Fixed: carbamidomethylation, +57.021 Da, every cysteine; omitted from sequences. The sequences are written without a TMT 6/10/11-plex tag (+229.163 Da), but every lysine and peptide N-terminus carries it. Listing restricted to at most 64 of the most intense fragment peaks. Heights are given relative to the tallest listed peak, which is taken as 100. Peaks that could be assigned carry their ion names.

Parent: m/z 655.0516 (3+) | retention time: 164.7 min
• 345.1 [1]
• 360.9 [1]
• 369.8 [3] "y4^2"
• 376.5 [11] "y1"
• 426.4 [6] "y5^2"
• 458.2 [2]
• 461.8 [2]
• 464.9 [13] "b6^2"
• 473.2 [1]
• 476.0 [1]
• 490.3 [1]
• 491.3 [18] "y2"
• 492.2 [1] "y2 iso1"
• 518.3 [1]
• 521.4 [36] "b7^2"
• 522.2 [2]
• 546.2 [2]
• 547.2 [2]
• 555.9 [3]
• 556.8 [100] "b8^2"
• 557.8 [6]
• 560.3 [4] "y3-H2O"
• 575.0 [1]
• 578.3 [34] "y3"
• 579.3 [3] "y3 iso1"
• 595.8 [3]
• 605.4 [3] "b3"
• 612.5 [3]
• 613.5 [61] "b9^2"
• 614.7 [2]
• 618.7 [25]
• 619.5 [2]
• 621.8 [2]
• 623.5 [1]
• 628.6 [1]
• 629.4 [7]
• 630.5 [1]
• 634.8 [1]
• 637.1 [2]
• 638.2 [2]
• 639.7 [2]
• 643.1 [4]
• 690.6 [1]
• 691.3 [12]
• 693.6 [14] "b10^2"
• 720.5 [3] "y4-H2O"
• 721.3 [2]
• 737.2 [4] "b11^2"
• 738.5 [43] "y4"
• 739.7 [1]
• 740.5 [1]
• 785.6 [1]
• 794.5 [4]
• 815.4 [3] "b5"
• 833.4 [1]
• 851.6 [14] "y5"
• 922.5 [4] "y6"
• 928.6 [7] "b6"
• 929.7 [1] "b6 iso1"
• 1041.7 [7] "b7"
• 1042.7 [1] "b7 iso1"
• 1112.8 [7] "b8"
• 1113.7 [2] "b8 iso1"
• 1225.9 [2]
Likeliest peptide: EVFPLLLALCSDK (prob. 0.99)
Share of listed intensity explained: 78%; Backbone bonds with an ion: 9 of 12

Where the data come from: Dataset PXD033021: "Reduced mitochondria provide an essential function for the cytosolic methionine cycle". Species sampled: Paratrimastix pyriformis. Conditions of this sample: material: cells; tmt channels: differential centrifugation subcellular fractions (LOPIT). Proteolysis was carried out with trypsin. The measurements used Orbitrap Fusion as the mass spectrometer and CID for fragmentation. Low-resolution MS/MS; allow 0.5 m/z on fragment masses.